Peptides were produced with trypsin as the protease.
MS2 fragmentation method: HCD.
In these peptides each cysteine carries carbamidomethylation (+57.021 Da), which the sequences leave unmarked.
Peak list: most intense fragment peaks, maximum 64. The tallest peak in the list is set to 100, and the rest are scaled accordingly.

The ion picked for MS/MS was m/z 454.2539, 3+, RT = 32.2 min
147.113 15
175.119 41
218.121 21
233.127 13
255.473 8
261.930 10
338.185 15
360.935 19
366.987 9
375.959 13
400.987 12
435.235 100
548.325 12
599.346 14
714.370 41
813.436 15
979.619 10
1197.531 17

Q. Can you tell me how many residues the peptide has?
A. Length: 11 residues.

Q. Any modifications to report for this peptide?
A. The answer is no.

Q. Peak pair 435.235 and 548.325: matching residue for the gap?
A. The interval measures 113.090 and matches leucine or isoleucine (L/I), residue mass 113.084.

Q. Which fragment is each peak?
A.
| m/z | ion |
|---|---|
| 175.12 | y1 |
| 218.12 | y3^2+ |
| 338.19 | y2 |
| 435.24 | y3 |
| 548.33 | y4 |
| 599.35 | b5 |
| 714.37 | b6 |
| 813.44 | b7 |

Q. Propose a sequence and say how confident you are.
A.
1. KLEDIDVLPYR (99%)

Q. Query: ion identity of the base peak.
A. The signal at m/z 435.235 is annotated y3: the last 3 residues (PYR), charge 1+.

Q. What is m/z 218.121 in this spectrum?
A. That peak, m/z 218.121, is y3^2+: the last 3 residues (PYR), charge 2+.

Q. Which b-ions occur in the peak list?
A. b5, b6 and b7.

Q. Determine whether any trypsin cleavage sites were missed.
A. 1 missed: after K1.